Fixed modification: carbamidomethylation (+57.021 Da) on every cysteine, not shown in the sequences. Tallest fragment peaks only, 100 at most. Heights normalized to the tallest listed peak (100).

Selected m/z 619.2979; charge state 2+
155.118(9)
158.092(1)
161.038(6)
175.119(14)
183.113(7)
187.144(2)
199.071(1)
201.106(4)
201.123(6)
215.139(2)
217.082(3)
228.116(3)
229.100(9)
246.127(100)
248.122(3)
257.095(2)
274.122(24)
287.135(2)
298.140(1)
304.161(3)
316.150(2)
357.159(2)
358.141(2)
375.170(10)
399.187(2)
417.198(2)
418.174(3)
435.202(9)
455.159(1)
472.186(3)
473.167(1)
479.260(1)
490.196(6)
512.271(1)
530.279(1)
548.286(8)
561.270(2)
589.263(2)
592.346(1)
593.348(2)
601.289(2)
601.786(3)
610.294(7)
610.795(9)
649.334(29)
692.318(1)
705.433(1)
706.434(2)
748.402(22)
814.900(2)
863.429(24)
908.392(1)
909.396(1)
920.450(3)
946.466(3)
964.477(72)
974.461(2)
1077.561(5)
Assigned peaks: 175.12 (y1), 304.16 (y2), 435.20 (y3), 548.29 (y4), 649.33 (y5), 748.40 (y6), 863.43 (y7), 964.48 (y8), 1077.56 (y9), 274.12 (b2), 375.17 (b3), 490.20 (b4), 589.26 (b5), 158.09 (y1-NH3), 287.14 (y2-NH3), 418.17 (y3-NH3), 530.28 (y4-H2O), 946.47 (y8-H2O), 357.16 (b3-H2O), 472.19 (b4-H2O), 246.13 (a2), 561.27 (a5), 610.29 (precursor-H2O^2+), 183.11 (int. VT-H2O), 187.14 (int. LT-CO), 199.07 (int. TD-H2O), 201.12 (int. VT), 215.14 (int. LT), 217.08 (int. TD), 298.14 (int. TDV-H2O), 316.15 (int. TDV), 417.20 (int. TDVT), 610.80 (precursor-H2O^2+ M+1)
Rank 1: CLTDVTIMER
How sure: secure
Chemical formula: C50H88N14O18S2
Precursor error: -2.4 ppm
Cleavages seen: 9 of 9
Protein match: DNA repair protein RAD50 (RAD50, Q92878)
Precursor neutral mass: 1236.581 Da
Peptide ends: one end was not made by the enzyme

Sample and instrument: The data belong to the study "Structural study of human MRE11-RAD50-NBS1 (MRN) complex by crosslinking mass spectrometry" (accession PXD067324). The sample analysed here came from Homo sapiens. Protein digestion was performed with trypsin. Tandem mass spectra were obtained on Orbitrap Exploris 480. Multiply charged fragments may be listed at their singly charged m/z, since the data were charge-deconvoluted.